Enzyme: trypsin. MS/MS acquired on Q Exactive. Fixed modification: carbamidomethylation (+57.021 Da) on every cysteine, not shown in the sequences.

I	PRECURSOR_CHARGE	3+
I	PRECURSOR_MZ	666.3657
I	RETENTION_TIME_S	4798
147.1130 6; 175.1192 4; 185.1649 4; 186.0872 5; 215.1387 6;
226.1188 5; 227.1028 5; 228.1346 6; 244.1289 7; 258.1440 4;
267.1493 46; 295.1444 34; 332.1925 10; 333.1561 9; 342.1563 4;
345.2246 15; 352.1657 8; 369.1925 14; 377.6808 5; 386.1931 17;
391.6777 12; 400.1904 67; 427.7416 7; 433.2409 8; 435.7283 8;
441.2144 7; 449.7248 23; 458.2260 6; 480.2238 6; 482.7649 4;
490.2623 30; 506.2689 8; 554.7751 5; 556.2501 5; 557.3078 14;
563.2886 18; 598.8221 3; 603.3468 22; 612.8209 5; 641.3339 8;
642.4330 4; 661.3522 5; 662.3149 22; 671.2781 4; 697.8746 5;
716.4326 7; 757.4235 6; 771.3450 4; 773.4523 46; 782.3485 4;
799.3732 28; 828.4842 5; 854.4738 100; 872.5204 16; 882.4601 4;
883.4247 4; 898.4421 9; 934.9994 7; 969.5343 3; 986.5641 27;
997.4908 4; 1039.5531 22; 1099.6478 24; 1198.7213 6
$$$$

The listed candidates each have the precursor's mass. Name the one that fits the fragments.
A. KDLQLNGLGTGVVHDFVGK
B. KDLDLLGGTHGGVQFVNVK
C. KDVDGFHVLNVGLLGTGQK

The answer is C, KDVDGFHVLNVGLLGTGQK.

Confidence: 0.99
Annotated peaks: 147.1130 (y1+), 186.0872 (GQ internal), 226.1188 (b2-H2O+), 227.1028 (b2-NH3+), 228.1346 (LN internal), 244.1289 (b2+), 258.1440 (y2-NH3+), 332.1925 (y3+), 342.1563 (GFH internal), 391.6777 (b7-NH3++), 400.1904 (b7++), 433.2409 (y4+), 441.2144 (b8-NH3++), 449.7248 (b8++), 458.2260 (b4+), 490.2623 (y5+), 506.2689 (b9++), 554.7751 (b10-NH3++), 563.2886 (b10++), 603.3468 (y6+), 612.8209 (b11++), 641.3339 (b12++), 662.3149 (b6+), 697.8746 (b13++), 716.4326 (y7+), 773.4523 (y8+), 782.3485 (b7-NH3+), 799.3732 (b7+), 872.5204 (y9+), 898.4421 (b8+), 934.9994 (y18++), 969.5343 (y10-NH3+), 986.5641 (y10+), 1099.6478 (y11+), 1198.7213 (y12+)
Probably mixed in: FFGQPSLPDGLR (2+), giving 175.1192 (y1+), 295.1444 (b2+), 345.2246 (y3+), 352.1657 (b3+), 480.2238 (b4+), 557.3078 (y5+), 757.4235 (y7+), 854.4738 (y8+), 1039.5531 (y10+)